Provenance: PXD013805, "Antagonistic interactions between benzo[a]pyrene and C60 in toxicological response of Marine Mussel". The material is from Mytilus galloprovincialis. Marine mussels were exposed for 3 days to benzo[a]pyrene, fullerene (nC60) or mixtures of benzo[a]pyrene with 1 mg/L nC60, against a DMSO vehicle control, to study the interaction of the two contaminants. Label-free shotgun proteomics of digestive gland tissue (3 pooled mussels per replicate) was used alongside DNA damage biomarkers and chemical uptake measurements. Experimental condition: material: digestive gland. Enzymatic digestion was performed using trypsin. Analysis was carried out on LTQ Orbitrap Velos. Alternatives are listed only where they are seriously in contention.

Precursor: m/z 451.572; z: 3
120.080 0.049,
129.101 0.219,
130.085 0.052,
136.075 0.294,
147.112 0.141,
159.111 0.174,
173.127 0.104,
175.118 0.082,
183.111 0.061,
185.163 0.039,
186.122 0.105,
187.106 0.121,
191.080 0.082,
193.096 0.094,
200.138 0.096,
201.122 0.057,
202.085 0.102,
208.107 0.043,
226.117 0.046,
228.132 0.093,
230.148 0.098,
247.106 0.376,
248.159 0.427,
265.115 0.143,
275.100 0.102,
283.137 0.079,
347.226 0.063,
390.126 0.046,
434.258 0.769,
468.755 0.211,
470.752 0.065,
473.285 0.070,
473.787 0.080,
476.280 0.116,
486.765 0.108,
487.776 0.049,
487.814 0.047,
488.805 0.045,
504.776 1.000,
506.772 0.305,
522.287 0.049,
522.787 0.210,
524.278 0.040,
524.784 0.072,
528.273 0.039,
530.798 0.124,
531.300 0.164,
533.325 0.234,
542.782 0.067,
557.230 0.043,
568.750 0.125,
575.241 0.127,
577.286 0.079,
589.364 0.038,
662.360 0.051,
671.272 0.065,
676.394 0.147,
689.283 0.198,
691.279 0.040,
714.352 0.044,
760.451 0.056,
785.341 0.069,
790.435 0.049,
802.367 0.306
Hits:
1) EYDGKNLVSVTK (confidence 99%)
PTMs: none
Cleavages seen: 8 of 11
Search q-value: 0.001
Marked peaks: y1-H2O 129.101, y1-NH3 130.085, imm Y 136.075, y1 147.112, y2-H2O 230.148, y2 248.159, a2 265.115, b2-H2O 275.100, y3 347.226, b3-H2O 390.126, y4 434.258, y9++ 473.285, y9++ isotope 473.787, y10-NH3++ 522.287, y10++ 530.798, y10++ isotope 531.300, y5 533.325, b5-H2O 575.241, b6-H2O 689.283, y7 760.451, b7-H2O 802.367